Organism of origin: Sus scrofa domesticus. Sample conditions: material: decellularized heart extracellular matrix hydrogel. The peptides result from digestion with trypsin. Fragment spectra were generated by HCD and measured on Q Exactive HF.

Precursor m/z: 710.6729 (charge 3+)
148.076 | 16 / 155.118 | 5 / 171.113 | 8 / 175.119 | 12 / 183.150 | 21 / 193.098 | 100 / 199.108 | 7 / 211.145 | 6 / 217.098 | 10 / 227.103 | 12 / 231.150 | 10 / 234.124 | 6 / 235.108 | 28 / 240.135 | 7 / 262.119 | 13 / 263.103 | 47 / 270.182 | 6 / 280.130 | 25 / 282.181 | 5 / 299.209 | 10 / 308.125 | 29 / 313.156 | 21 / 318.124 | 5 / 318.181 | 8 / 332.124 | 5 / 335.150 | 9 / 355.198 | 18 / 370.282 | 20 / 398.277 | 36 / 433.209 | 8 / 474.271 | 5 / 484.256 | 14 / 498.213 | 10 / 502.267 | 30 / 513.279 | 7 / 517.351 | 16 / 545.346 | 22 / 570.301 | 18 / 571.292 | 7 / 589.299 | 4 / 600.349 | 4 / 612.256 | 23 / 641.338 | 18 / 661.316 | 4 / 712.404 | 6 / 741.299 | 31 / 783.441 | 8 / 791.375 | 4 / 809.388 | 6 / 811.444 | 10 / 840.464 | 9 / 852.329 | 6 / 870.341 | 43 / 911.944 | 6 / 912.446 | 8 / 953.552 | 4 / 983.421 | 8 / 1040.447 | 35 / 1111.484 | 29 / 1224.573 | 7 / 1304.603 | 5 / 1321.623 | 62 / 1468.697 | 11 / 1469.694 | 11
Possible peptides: {"[Carbamidomethyl]-YSPEKFPLAGLEENYC[Carbamidomethyl]R": "likely, 75%"}
Neutral mass: 2128.997 Da
Annotated peaks:
m/z 171.11: int GL
m/z 175.12: y1
m/z 183.15: int PL-CO
m/z 193.10: a1
m/z 199.11: int PE-CO
m/z 211.15: int PL
m/z 227.10: int PE
m/z 280.13: a2
m/z 282.18: int PLA
m/z 308.13: b2
m/z 318.12: y2-NH3
m/z 335.15: y2
m/z 355.20: int PEK
m/z 498.21: y3
m/z 502.27: int PEKF
m/z 612.26: y4
m/z 661.32: y11++
m/z 712.40: int PEKFPL
m/z 741.30: y5
m/z 791.38: b6-H2O
m/z 809.39: b6
m/z 852.33: y6-H2O
m/z 870.34: y6
m/z 911.94: y15++
m/z 912.45: y15++ M+1
m/z 983.42: y7
m/z 1040.45: y8
m/z 1111.48: y9
m/z 1224.57: y10
m/z 1304.60: y11-NH3
m/z 1321.62: y11
m/z 1468.70: y12
m/z 1469.69: y12 M+1